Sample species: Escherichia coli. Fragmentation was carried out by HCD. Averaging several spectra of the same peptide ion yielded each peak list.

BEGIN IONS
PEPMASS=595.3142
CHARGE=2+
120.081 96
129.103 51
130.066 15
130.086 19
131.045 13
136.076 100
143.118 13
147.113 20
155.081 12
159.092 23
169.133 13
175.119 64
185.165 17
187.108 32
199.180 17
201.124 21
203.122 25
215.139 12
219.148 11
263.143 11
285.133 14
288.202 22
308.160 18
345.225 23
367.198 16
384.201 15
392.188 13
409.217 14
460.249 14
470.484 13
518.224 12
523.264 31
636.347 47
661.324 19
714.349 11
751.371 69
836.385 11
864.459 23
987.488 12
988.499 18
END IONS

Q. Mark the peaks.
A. 136.076 (immonium Y), 175.119 (y1), 308.160 (b3-H2O), 392.188 (y3-NH3), 409.217 (y3), 523.264 (y4), 636.347 (y5), 751.371 (y6), 864.459 (y7)

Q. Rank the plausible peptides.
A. Q[Gln->pyro-Glu]TLLDLNYAR, 99%

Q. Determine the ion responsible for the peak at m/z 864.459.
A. m/z 864.459 is due to y7, that is, the last 7 residues (LDLNYAR), charge 1+.

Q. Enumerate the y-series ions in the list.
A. y1, y3, y4, y5, y6 and y7.

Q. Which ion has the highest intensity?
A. It is immonium Y at m/z 136.076: the immonium ion of tyrosine.